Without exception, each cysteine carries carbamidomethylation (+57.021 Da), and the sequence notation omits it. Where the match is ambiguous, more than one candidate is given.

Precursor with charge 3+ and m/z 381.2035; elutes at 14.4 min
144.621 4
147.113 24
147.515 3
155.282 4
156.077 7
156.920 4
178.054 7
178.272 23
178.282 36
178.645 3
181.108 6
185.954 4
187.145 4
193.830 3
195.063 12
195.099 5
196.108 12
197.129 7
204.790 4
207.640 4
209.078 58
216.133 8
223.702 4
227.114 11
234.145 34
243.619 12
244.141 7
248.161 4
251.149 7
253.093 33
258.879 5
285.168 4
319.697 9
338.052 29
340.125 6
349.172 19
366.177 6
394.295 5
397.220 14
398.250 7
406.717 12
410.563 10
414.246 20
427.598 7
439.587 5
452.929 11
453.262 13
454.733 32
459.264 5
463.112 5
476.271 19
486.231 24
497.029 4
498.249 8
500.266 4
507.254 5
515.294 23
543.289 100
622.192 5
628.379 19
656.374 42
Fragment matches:
y1: 147.113
y2-H2O: 216.133
b2-NH3: 227.114
y2: 234.145
y4^2: 243.619
b2: 244.141
internal IH: 251.149
internal HD: 253.093
internal HDS: 340.125
y3: 349.172
internal IHD: 366.177
b7^2: 397.220
b4: 414.246
b8^2: 454.733
y4: 486.231
b9^2: 498.249
a5: 515.294
b5: 543.289
a6: 628.379
b6: 656.374
What it could be:
- SRLGEIHDSK, 99%
Modifications: none | Matched intensity: 54% | Bonds covered: 7 of 9 | Measured neutral mass: 1140.589 Da | Residues whose order the peaks leave open: S1-R2, L3-G4

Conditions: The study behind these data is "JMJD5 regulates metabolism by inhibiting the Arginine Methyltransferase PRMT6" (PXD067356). Species in the dataset: Homo sapiens and Mus musculus. The sample: genotype: JMJD5 wild type. Protein digestion was performed with trypsin. Acquisition details: instrument Orbitrap Fusion Lumos, fragmentation HCD.